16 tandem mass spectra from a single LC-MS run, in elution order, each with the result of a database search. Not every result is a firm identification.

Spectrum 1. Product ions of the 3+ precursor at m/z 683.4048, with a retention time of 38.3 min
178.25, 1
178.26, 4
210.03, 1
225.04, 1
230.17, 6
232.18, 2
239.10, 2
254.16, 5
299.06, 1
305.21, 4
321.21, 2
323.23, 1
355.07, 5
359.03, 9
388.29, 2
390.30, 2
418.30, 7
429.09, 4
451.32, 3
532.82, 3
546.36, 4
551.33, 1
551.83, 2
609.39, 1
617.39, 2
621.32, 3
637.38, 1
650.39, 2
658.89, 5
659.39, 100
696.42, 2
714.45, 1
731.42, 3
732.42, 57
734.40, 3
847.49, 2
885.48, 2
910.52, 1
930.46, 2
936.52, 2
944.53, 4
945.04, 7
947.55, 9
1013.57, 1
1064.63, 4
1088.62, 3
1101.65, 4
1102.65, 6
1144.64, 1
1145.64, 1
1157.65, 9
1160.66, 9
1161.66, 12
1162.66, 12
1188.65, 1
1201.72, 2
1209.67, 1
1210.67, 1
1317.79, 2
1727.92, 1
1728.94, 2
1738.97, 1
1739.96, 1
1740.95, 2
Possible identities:
- [TMTpro]-NSDIIVPHK[TMTpro]YPR as its M+1 isotope (tentative)
Peak annotations: {"y6": 1101.65, "y6++": 551.33, "b3": 621.32, "b4": 734.40, "b5": 847.49, "y2-H2O": 254.16, "b8-H2O": 1162.66, "cleaved tag": 305.21, "y6++ iso1": 551.83, "y6 iso1": 1102.65}

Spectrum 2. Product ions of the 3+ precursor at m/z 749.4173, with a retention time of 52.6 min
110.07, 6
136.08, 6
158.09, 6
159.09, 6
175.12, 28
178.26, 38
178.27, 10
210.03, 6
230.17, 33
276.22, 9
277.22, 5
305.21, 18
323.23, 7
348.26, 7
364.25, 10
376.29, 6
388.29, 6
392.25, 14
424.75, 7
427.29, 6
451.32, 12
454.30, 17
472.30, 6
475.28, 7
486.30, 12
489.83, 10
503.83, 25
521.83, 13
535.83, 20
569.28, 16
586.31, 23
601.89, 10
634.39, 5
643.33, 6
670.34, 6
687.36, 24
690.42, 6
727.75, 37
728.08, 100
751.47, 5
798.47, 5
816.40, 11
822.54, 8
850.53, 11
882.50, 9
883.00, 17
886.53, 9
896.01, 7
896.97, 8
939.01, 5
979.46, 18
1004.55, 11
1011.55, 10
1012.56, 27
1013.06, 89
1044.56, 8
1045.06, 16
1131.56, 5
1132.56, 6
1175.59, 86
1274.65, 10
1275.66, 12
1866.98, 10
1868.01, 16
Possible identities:
- [TMTpro]-SM[Oxidation]K[TMTpro]VPVYETPAGWR as its M+1 isotope (confident)
PTMs: a TMTpro tag on the N-terminus, oxidation on M2 and a TMTpro tag on K3
Chemical formula: C90[13C]14H163N21[15N]4O27S
Taxon: Mus musculus
Residues the ladder does not order: M2-K3, P5-V6, P10-W13
Peak annotations: {"y1": 175.12, "y5": 586.31, "y6": 687.36, "y7": 816.40, "y8": 979.46, "y10": 1175.59, "y11": 1274.65, "b1": 392.25, "b3++": 486.30, "b4++": 535.83, "y1-NH3": 158.09, "y5-NH3": 569.28, "y6-NH3": 670.34, "b2-CH4SO": 475.28, "b12-NH3": 1868.01, "a1": 364.25, "precursor-CH4SO+++": 727.75, "immonium Y": 136.08, "immonium W": 159.09, "cleaved tag": 305.21, "precursor-CH4SO+++ iso1": 728.08, "y11 iso1": 1275.66}

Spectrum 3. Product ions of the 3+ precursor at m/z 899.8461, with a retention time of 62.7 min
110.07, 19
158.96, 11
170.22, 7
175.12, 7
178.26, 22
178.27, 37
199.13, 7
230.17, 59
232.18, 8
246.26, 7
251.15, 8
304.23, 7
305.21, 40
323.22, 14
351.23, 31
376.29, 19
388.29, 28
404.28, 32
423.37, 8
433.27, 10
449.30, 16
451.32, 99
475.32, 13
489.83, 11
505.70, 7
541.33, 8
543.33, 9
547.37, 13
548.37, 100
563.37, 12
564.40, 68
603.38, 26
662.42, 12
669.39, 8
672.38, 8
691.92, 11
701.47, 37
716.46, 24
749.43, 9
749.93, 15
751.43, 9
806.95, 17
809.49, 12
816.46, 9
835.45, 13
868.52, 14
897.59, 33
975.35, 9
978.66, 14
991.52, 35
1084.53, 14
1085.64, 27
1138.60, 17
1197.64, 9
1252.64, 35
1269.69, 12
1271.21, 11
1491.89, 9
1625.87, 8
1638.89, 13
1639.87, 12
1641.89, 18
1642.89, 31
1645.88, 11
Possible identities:
- [TMTpro]-QK[TMTpro]LFQEDN[Deamidated]GMPVHLK[TMTpro] (fairly confident)
PTMs: a TMTpro tag on the N-terminus, a TMTpro tag on K2, deamidation on N8 and a TMTpro tag on K15
Chemical formula: C103[13C]21H200N24[15N]6O33S
Taxon: Mus musculus
Residues the ladder does not order: K2-L3, Q5-E6, P11-V12
Peak annotations: {"y1": 451.32, "y2": 564.40, "y3": 701.47, "y3++": 351.23, "y5": 897.59, "y5++": 449.30, "y7": 1085.64, "y7++": 543.33, "b1": 433.27, "b3": 978.66, "b3++": 489.83, "b4++": 563.37, "b6++": 691.92, "b7++": 749.43, "b8++": 806.95, "b9++": 835.45, "y2-NH3": 547.37, "immonium H": 110.07, "cleaved tag": 305.21, "b7++ iso1": 749.93}

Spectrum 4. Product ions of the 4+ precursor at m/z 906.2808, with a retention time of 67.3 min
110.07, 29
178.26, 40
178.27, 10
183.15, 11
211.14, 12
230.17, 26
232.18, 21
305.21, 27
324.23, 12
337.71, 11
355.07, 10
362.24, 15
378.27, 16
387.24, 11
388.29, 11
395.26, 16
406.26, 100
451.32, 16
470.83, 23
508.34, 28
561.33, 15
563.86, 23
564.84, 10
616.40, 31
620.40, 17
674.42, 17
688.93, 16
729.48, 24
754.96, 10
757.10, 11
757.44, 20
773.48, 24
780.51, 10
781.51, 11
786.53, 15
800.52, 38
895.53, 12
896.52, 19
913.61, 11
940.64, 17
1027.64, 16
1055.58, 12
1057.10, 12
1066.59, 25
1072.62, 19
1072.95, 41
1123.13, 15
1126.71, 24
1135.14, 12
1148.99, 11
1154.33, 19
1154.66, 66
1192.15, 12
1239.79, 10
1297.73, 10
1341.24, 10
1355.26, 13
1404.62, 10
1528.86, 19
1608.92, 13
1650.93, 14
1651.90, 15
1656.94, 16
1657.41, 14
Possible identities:
- [TMTpro]-TPILAINPIDRPGEPENLHIADK[TMTpro]GK[TMTpro] as its M+1 isotope (confident)
PTMs: a TMTpro tag on the N-terminus, a TMTpro tag on K23 and a TMTpro tag on K25
Chemical formula: C144[13C]21H273N37[15N]6O46
Taxon: Mus musculus
Residues the ladder does not order: P2-I3, P8-D10, P12-E14, P15-N17, A21-D22
Peak annotations: {"y1": 451.32, "y2": 508.34, "y3": 940.64, "y3++": 470.83, "y5": 1126.71, "y5++": 563.86, "y6": 1239.79, "y6++": 620.40, "y7++": 688.93, "y14++": 1057.10, "y15++": 1135.14, "y15+++": 757.10, "y18++": 1297.73, "y24+++": 1072.62, "b1": 406.26, "b3": 616.40, "b4": 729.48, "b5": 800.52, "b6": 913.61, "b7": 1027.64, "b11++": 754.96, "b14++": 896.52, "b17++": 1066.59, "b18++": 1123.13, "b22++": 1341.24, "a1": 378.27, "internal PI-CO": 183.15, "internal PI": 211.14, "internal PIL": 324.23, "internal PILA": 395.26, "immonium H": 110.07, "cleaved tag": 305.21, "y15+++ iso1": 757.44, "y24+++ iso1": 1072.95}

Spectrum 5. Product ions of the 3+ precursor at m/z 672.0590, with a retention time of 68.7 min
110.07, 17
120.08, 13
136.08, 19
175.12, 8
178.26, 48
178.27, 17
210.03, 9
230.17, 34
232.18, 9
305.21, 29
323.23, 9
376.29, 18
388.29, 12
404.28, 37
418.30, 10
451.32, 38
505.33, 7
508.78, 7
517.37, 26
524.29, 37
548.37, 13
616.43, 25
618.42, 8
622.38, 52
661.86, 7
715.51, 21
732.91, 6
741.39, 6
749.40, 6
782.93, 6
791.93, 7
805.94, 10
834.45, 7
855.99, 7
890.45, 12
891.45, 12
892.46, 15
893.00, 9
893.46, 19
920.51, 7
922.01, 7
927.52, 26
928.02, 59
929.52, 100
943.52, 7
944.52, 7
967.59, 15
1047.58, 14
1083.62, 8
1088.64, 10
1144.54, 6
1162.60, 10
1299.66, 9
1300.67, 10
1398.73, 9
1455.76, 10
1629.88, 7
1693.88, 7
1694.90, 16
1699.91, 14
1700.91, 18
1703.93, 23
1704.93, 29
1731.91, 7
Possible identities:
- [TMTpro]-VLVVHDGFEGLAK[TMTpro] with a sodium ion in place of a proton (+21.982 Da) (unlocalised) (fairly confident)
Taxon: Mus musculus
Peak annotations: {"y1": 451.32, "y7": 1047.58, "y7++": 524.29, "y8": 1162.60, "y9": 1299.66, "y10": 1398.73, "y11++": 749.40, "y12++": 805.94, "b1": 404.28, "b2": 517.37, "b3": 616.43, "b4": 715.51, "b6": 967.59, "b9++": 661.86, "y2-NH3": 505.33, "y3-NH3": 618.42, "a1": 376.29, "immonium H": 110.07, "immonium F": 120.08, "cleaved tag": 305.21, "y9 iso1": 1300.67}

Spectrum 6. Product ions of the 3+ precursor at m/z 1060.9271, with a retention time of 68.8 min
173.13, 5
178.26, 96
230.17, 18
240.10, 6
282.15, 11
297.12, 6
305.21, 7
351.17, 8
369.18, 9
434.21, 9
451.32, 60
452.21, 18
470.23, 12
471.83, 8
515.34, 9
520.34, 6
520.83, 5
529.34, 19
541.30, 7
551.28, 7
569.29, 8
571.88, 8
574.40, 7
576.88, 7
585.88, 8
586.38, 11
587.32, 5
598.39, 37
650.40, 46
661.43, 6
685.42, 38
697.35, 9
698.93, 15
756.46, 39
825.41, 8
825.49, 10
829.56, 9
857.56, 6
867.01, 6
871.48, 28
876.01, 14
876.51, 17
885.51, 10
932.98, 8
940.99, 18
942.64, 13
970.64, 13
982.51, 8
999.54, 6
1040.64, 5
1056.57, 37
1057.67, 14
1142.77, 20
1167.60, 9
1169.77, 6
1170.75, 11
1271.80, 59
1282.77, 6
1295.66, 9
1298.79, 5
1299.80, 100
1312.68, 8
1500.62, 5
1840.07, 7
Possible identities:
- [TMTpro]-LRSPVISIEPPSSTVQQGQDASFK[TMTpro] as its M+1 isotope (confident)
PTMs: a TMTpro tag on the N-terminus and a TMTpro tag on K24
Chemical formula: C128[13C]14H233N33[15N]4O44
Taxon: Mus musculus
Residues the ladder does not order: L1-R2, P4-V5, P11-V15
Peak annotations: {"y1": 451.32, "y2": 598.39, "y3": 685.42, "y4": 756.46, "y5": 871.48, "y6": 999.54, "y7": 1056.57, "y9": 1312.68, "y15++": 940.99, "b2": 574.40, "b3": 661.43, "b5": 857.56, "b6": 970.64, "b7": 1057.67, "b7++": 529.34, "b8": 1170.75, "b8++": 585.88, "b9": 1299.80, "b9++": 650.40, "b10++": 698.93, "y6-NH3": 982.51, "y8-NH3": 1167.60, "y9-NH3": 1295.66, "b7-NH3": 1040.64, "b7-H2O++": 520.34, "b7-NH3++": 520.83, "b8-H2O++": 576.88, "b9-NH3": 1282.77, "b13-H2O++": 825.49, "b14-H2O++": 876.01, "a5": 829.56, "a6": 942.64, "a8": 1142.77, "a9": 1271.80, "internal PPS": 282.15, "internal PPSS": 369.18, "internal PPSST": 470.23, "internal PPSSTV": 569.29, "cleaved tag": 305.21, "b8++ iso1": 586.38, "b14-H2O++ iso1": 876.51}

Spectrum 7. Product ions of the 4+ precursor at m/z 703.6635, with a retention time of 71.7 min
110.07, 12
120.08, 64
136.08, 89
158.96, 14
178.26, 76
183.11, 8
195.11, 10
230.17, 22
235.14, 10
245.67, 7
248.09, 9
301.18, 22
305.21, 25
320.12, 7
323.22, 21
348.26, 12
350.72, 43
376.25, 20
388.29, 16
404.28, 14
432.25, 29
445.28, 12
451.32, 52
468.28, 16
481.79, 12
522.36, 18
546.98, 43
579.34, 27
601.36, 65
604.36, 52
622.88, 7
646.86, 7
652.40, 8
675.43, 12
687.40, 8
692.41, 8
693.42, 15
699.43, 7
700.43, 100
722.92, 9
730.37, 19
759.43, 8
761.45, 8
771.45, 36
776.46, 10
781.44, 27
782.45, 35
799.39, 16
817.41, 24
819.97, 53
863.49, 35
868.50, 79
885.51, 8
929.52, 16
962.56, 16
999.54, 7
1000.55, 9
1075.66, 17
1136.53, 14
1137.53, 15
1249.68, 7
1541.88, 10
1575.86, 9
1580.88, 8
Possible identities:
- [TMTpro]-APQVYVLPPPAEEMTK[TMTpro]K[TMTpro] as its M+1 isotope (confident)
PTMs: a TMTpro tag on the N-terminus, a TMTpro tag on K16 and a TMTpro tag on K17
Chemical formula: C111[13C]21H215N23[15N]6O34S
Residues the ladder does not order: P2-Q3, E13-K16
Peak annotations: {"y1": 451.32, "y5++": 622.88, "y6++": 687.40, "y7++": 722.92, "y8": 1541.88, "y8++": 771.45, "y9++": 819.97, "y9+++": 546.98, "y10++": 868.50, "y10+++": 579.34, "b1": 376.25, "b3": 601.36, "b4": 700.43, "b5": 863.49, "b6": 962.56, "b7": 1075.66, "a1": 348.26, "internal PP": 195.11, "immonium Y": 136.08, "cleaved tag": 305.21}

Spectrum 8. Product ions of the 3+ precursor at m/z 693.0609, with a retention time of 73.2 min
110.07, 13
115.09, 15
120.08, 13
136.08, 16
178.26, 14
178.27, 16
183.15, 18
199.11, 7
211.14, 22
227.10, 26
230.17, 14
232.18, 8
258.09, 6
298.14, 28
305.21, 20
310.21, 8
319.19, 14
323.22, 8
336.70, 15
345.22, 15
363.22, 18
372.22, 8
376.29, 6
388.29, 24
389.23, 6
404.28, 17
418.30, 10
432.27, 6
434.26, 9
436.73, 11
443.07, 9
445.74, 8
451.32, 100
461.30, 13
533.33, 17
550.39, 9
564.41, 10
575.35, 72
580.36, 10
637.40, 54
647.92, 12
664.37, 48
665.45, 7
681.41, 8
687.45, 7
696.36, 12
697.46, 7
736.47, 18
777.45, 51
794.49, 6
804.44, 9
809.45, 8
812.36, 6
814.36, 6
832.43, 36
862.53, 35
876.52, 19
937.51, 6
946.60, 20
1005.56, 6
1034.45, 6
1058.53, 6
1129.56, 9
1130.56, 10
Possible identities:
- [TMTpro]-VGNPC[Carbamidomethyl]PEAPLVWK[TMTpro] as its M+2 isotope (confident)
PTMs: a TMTpro tag on the N-terminus, carbamidomethylation on C5 and a TMTpro tag on K13
Chemical formula: C83[13C]14H153N19[15N]4O24S
Taxon: Mus musculus
Residues the ladder does not order: P4-C5, P6-E7, P9-L10
Peak annotations: {"y1": 451.32, "y2": 637.40, "y3": 736.47, "y5": 946.60, "b1": 404.28, "b2": 461.30, "b3": 575.35, "b5": 832.43, "b7": 1058.53, "b8": 1129.56, "a1": 376.29, "a5": 804.44, "internal PEA": 298.14, "internal PLV": 310.21, "cleaved tag": 305.21, "b8 iso1": 1130.56}

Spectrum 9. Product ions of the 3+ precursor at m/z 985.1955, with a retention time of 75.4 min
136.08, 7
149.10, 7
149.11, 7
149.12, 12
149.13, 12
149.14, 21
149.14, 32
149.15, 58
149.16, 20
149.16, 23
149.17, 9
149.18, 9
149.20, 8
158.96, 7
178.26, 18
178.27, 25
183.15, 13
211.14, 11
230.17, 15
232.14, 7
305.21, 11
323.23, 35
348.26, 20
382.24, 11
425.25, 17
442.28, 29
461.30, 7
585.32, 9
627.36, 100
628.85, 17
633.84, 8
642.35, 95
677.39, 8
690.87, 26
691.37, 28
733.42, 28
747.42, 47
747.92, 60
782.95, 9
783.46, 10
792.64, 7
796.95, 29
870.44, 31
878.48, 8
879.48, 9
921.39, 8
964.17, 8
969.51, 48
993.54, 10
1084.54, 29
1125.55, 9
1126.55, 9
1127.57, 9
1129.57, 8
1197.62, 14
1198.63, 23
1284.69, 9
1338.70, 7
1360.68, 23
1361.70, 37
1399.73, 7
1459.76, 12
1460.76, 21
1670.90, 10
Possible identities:
- [TMTpro]-MK[TMTpro]M[Oxidation]HFC[Carbamidomethyl]IPVSQQRPDALGGR as its M+1 isotope (doubtful)
- [TMTpro]-M[Oxidation]K[TMTpro]MHFC[Carbamidomethyl]IPVSQQRPDALGGR as its M+1 isotope (doubtful)
The fragments leave the site open.
Peak annotations under the best match: {"y2": 232.14, "y12++": 642.35, "y13++": 690.87, "y14++": 747.42, "b6": 1459.76, "y12-NH3++": 633.84, "cleaved tag": 305.21, "y13++ iso1": 691.37, "y14++ iso1": 747.92, "b6 iso1": 1460.76}

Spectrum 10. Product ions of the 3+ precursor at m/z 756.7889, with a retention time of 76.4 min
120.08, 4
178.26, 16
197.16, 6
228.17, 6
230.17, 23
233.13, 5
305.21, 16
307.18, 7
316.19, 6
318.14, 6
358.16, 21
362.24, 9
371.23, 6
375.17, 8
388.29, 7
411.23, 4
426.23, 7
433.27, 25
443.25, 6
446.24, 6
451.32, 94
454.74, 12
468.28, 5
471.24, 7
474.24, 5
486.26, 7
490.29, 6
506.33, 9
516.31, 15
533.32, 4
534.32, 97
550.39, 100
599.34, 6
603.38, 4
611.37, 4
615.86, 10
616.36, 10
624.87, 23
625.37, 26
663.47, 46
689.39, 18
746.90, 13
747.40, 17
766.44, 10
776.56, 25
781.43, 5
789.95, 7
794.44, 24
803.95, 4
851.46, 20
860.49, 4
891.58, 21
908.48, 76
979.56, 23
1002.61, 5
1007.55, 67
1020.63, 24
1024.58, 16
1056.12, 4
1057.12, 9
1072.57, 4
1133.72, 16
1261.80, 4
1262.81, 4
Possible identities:
- GATPYGGVK[TMTpro]LEDLIVK[TMTpro] (fairly confident)
PTMs: a TMTpro tag on K9 and a TMTpro tag on K16
Chemical formula: C92[13C]14H176N20[15N]4O29
Taxon: Mus musculus
Residues the ladder does not order: G1-K9
Peak annotations: {"y1": 451.32, "y2": 550.39, "y3": 663.47, "y4": 776.56, "y5": 891.58, "y6": 1020.63, "y7": 1133.72, "b10++": 624.87, "b11++": 689.39, "b12++": 746.90, "y6-H2O": 1002.61, "b10-H2O++": 615.86, "b13-H2O++": 794.44, "internal PYG": 318.14, "internal LED": 358.16, "internal PYGG": 375.17, "internal LEDL": 471.24, "internal PYGGV": 474.24, "cleaved tag": 305.21, "b10-H2O++ iso1": 616.36, "b10++ iso1": 625.37, "b12++ iso1": 747.40}

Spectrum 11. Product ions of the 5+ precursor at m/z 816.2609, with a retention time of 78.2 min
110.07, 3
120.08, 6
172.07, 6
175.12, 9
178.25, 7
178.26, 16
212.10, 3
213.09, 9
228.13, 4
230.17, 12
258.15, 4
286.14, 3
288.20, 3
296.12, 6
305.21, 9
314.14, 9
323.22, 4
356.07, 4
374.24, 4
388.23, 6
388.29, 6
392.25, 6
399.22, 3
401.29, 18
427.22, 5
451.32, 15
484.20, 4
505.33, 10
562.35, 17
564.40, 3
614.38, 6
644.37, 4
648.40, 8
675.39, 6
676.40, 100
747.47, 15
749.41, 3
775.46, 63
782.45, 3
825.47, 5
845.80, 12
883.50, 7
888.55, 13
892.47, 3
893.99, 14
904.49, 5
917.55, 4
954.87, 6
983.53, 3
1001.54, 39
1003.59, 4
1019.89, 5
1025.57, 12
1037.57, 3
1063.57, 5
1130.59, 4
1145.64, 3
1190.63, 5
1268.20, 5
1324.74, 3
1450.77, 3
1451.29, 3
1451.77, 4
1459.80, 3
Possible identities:
- [TMTpro]-SLGNVINPDTIISGGK[TMTpro]DHSK[TMTpro]EPPYGADILR as its M+1 isotope (fairly confident)
PTMs: a TMTpro tag on the N-terminus, a TMTpro tag on K16 and a TMTpro tag on K20
Chemical formula: C162[13C]21H298N42[15N]6O55
Taxon: Mus musculus
Residues the ladder does not order: P8-D9, T10-I11, S13-D17, S19-K20, P23-Y24, G25-D27
Peak annotations: {"y1": 175.12, "y2": 288.20, "y3": 401.29, "y6": 644.37, "y8": 904.49, "y9": 1001.54, "y10": 1130.59, "y12++": 825.47, "y13++": 893.99, "y18++": 1268.20, "y18+++": 845.80, "y19++": 1324.74, "y19+++": 883.50, "y21+++": 954.87, "y23+++": 1025.57, "y24+++": 1063.57, "b1": 392.25, "b2": 505.33, "b3": 562.35, "b4": 676.40, "b5": 775.46, "b6": 888.55, "b17++": 1145.64, "y9-H2O": 983.53, "a4": 648.40, "a5": 747.47, "internal GN": 172.07, "internal NP": 212.10, "internal PD": 213.09, "internal IN": 228.13, "internal ISG": 258.15, "internal PDT-H2O": 296.12, "internal PDT": 314.14, "internal PDTI": 427.22, "immonium H": 110.07, "cleaved tag": 305.21}

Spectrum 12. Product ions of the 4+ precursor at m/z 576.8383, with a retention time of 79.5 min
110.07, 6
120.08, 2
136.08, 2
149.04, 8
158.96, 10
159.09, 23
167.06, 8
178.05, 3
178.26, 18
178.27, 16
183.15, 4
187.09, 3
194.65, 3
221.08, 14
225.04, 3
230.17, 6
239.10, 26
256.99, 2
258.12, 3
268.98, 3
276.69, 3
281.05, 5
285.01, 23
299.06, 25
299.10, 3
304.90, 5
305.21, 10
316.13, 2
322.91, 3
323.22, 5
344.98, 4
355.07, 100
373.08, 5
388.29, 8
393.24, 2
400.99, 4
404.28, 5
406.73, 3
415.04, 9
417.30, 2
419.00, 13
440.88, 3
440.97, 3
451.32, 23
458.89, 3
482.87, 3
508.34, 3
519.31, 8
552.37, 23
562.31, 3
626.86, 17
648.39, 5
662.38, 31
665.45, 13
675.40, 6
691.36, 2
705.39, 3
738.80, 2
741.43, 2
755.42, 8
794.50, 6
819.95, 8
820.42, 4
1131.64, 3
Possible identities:
- [TMTpro]-VDWDK[TMTpro]AWEITK[TMTpro] as its M+1 isotope (confident)
PTMs: a TMTpro tag on the N-terminus, a TMTpro tag on K5 and a TMTpro tag on K11
Chemical formula: C89[13C]21H170N18[15N]6O28
Taxon: Mus musculus
Residues the ladder does not order: none
Peak annotations: {"y1": 451.32, "y2": 552.37, "y2++": 276.69, "y3": 665.45, "y4": 794.50, "b1": 404.28, "b2": 519.31, "b3": 705.39, "b4": 820.42, "b5++": 626.86, "b6++": 662.38, "b7++": 755.42, "b8++": 819.95, "immonium W": 159.09, "cleaved tag": 305.21}

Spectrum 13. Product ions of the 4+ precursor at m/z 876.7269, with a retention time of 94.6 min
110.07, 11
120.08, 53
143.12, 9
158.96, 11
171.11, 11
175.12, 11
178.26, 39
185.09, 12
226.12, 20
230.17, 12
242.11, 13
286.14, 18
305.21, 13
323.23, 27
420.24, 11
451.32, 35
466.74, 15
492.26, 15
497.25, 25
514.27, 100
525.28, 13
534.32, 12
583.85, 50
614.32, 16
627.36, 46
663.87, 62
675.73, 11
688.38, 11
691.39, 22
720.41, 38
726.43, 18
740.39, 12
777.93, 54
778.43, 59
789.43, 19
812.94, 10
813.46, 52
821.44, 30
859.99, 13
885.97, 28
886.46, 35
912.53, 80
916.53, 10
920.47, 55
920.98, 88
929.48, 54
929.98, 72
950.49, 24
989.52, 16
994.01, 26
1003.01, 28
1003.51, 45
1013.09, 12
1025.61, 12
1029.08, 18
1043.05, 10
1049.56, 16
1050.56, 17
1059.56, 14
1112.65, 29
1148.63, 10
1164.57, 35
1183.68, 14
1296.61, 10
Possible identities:
- [TMTpro]-DK[TMTpro]ASGVC[Carbamidomethyl]IDSESFLTTASIVSVLPQNR as its M+1 isotope (confident)
PTMs: a TMTpro tag on the N-terminus, a TMTpro tag on K2 and carbamidomethylation on C7
Chemical formula: C139[13C]14H254N36[15N]4O50S
Taxon: Mus musculus
Residues the ladder does not order: K2-G5, P24-N26
Peak annotations: {"y1": 175.12, "y4": 514.27, "y5": 627.36, "y6": 726.43, "y7": 813.46, "y8": 912.53, "y9": 1025.61, "y10": 1112.65, "y11": 1183.68, "b1": 420.24, "b5++": 534.32, "b6++": 583.85, "b7++": 663.87, "b8++": 720.41, "b9++": 777.93, "b10++": 821.44, "b11++": 885.97, "b12++": 929.48, "b13++": 1003.01, "b14++": 1059.56, "y4-NH3": 497.25, "b12-H2O++": 920.47, "b13-H2O++": 994.01, "internal PQ": 226.12, "immonium F": 120.08, "cleaved tag": 305.21, "b9++ iso1": 778.43, "b11++ iso1": 886.46, "b12-H2O++ iso1": 920.98, "b12++ iso1": 929.98, "b13++ iso1": 1003.51}

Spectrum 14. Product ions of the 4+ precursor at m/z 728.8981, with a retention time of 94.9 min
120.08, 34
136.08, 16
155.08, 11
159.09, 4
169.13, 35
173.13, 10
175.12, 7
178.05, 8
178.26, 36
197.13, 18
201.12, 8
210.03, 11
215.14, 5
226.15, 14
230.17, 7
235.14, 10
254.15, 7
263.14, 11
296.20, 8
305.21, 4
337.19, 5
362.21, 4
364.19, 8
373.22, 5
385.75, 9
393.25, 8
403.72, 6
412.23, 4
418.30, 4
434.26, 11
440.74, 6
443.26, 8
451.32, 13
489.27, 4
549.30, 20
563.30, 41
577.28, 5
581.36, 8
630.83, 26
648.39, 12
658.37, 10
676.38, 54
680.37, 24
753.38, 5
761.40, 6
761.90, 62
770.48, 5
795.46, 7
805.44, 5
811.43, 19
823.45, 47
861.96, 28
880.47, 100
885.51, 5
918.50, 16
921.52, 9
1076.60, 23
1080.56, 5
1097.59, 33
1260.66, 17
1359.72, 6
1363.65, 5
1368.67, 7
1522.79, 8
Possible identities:
- [TMTpro]-EEIFGPVLTVYVYPDDK[TMTpro]YR as its M+1 isotope (confident)
PTMs: a TMTpro tag on the N-terminus and a TMTpro tag on K17
Chemical formula: C125[13C]14H209N25[15N]4O38
Taxon: Mus musculus
Residues the ladder does not order: P6-V7, P14-D15, K17-Y18
Peak annotations: {"y1": 175.12, "y3": 770.48, "y3++": 385.75, "y4": 885.51, "y4++": 443.26, "y6": 1097.59, "y6++": 549.30, "y7": 1260.66, "y7++": 630.83, "y8": 1359.72, "y8++": 680.37, "y9": 1522.79, "y9++": 761.90, "y10++": 811.43, "y11++": 861.96, "y12++": 918.50, "b1": 434.26, "b2": 563.30, "b3": 676.38, "b4": 823.45, "b5": 880.47, "b7": 1076.60, "y6-NH3": 1080.56, "y9-NH3++": 753.38, "b3-H2O": 658.37, "b4-H2O": 805.44, "a3": 648.39, "a4": 795.46, "internal GP": 155.08, "internal PV-CO": 169.13, "internal TV-CO": 173.13, "internal PV": 197.13, "internal TV": 201.12, "internal LT": 215.14, "internal VY-CO": 235.14, "internal GPV": 254.15, "internal VY": 263.14, "internal VYV": 362.21, "internal TVY": 364.19, "immonium F": 120.08, "immonium Y": 136.08, "cleaved tag": 305.21}

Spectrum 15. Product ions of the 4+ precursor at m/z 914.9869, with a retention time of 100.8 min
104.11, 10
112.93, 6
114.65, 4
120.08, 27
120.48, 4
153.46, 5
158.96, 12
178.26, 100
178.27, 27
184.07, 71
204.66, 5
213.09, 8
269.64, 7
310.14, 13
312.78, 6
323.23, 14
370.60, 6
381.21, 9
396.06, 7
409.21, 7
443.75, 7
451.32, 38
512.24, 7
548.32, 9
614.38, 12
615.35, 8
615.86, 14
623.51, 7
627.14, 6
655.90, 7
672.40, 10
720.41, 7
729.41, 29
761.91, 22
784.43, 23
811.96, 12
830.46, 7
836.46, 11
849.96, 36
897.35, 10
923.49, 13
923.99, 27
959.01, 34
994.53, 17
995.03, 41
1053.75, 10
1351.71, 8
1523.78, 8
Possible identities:
- [TMTpro]-FSK[TMTpro]EEID[Dehydrated]QMFAAFPPDVTGNLDYK[TMTpro] (doubtful)
Peak annotations: {"y1": 451.32, "y2": 614.38, "y3": 729.41, "y11++": 761.91, "b5++": 615.35, "b7++": 720.41, "b8++": 784.43, "b9++": 849.96, "b10++": 923.49, "b11++": 959.01, "b12++": 994.53, "internal PPD": 310.14, "internal PPDV": 409.21, "immonium F": 120.08, "b10++ iso1": 923.99}

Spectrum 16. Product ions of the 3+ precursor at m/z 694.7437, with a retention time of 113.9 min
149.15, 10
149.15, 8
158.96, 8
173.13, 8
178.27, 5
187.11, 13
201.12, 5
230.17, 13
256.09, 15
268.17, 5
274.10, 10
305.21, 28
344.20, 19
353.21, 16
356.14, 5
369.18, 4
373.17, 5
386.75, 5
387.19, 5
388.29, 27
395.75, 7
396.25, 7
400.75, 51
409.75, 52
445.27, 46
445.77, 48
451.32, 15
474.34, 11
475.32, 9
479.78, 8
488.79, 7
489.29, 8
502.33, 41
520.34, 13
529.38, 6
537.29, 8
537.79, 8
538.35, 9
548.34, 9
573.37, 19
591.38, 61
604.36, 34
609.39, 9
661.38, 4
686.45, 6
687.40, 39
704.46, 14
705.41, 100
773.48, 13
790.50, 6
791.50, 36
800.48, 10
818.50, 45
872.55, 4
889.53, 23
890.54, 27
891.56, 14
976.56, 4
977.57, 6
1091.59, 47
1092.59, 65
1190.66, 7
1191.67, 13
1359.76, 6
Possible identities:
- [TMTpro]-LTADISWAVN[Deamidated]GVPK[TMTpro] as its M+2 isotope (tentative)
Peak annotations: {"y1": 451.32, "y4": 704.46, "b4": 705.41, "b5": 818.50, "y4-H2O": 686.45, "b4-H2O": 687.40, "b5-H2O": 800.48, "a5": 790.50, "internal N[Deamidated]GVP": 369.18, "internal ADIS": 387.19, "cleaved tag": 305.21}

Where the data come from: Species of origin: Mus musculus. Recorded for this sample: material: heart. The digesting enzyme was trypsin. The measurements used Orbitrap Fusion Lumos as the mass spectrometer and HCD for fragmentation.